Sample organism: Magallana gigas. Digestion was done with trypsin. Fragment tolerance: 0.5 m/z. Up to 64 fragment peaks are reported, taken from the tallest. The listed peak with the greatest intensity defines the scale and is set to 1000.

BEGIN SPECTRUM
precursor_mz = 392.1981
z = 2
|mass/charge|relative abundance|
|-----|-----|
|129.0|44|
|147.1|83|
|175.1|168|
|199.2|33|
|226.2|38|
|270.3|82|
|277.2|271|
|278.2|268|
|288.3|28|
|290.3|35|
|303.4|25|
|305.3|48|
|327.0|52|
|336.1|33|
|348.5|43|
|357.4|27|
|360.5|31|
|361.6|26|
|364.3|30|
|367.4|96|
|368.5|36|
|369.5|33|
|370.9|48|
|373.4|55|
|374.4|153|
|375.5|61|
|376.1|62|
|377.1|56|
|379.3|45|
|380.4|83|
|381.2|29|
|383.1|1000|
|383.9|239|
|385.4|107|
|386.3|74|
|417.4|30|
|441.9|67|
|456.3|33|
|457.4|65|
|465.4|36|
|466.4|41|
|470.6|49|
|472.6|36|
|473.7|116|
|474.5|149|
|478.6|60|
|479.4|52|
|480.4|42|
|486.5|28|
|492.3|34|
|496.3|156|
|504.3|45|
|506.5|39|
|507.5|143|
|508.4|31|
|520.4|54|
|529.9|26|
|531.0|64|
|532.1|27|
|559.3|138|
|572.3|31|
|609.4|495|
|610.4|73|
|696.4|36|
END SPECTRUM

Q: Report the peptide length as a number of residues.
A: Length: 7 residues.

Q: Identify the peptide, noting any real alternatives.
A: SSLEGYK
Assignment confidence: 0.99

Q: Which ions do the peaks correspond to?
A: 147.1 is a2 or y1, 175.1 is b2, 270.3 is b3-H2O, 288.3 is b3, 367.4 is y3, 383.1 is prec-H2O(2+), 456.3 is b5-H2O, 496.3 is y4, 609.4 is y5, 610.4 is y5 iso1, 696.4 is y6

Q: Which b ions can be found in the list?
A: b2 and b3.

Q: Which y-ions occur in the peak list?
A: y3, y4, y5 and y6.